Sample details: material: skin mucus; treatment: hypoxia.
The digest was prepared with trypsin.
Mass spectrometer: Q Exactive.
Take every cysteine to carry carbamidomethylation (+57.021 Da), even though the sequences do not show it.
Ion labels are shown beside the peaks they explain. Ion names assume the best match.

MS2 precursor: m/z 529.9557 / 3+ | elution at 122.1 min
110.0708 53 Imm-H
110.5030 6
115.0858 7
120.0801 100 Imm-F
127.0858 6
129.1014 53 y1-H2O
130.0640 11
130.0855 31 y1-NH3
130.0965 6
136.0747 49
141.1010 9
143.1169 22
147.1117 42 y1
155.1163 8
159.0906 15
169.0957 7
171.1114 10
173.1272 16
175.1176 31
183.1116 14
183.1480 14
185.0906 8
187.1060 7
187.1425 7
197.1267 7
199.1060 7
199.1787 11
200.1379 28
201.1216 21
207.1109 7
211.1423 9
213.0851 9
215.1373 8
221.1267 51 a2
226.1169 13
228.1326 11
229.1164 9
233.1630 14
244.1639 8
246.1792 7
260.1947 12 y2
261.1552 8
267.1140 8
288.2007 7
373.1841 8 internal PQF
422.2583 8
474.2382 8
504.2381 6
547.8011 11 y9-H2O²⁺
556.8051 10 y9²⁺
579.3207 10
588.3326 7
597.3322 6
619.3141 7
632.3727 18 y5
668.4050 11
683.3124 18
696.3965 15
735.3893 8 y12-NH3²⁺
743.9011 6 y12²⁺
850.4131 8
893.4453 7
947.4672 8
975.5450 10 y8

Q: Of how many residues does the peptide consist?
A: 13 residues.

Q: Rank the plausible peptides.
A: TFNLHTELPQFIK
Confidence: firm

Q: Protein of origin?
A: Tubulin tyrosine ligase-like family, member 12 (TTLL12, A0A671VTM9), residues 342 to 354.

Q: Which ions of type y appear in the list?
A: y1, y2, y5, y8, y9 and y12.

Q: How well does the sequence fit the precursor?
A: Since the calculated m/z is 529.9558, the error works out to -0.3 ppm.

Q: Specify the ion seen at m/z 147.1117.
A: The ion observed at m/z 147.1117 is y1. It represents the last residue (K), charge 1+.